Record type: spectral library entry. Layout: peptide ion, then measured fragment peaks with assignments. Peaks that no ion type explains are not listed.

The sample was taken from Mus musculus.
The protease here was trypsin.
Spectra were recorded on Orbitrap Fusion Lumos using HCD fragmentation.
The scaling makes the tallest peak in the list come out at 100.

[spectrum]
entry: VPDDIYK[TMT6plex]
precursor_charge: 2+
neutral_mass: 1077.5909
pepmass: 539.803
136.076 / 3 immonium Y
169.134 / 10 a2
185.092 / 14 internal-PD-CO
197.128 / 4 b2
213.087 / 27 internal-PD
230.170 / 22 whole tag
231.061 / 4 internal-DD
312.155 / 2 b3
328.114 / 100 internal-PDD
344.145 / 2 internal-DDI
359.249 / 1 y1-NH3
376.276 / 63 y1
427.182 / 15 b4
441.198 / 11 internal-PDDI
481.264 / 2 y6-H2O++
490.269 / 7 y6++
521.328 / 1 y2-H2O
604.261 / 1 internal-PDDIY
635.393 / 1 y3-NH3
652.423 / 47 y3
749.439 / 2 y4-H2O
767.450 / 62 y4
864.465 / 3 y5-H2O
865.452 / 1 y5-NH3
882.477 / 92 y5
961.519 / 1 y6-H2O
979.529 / 11 y6
ID confidence: secure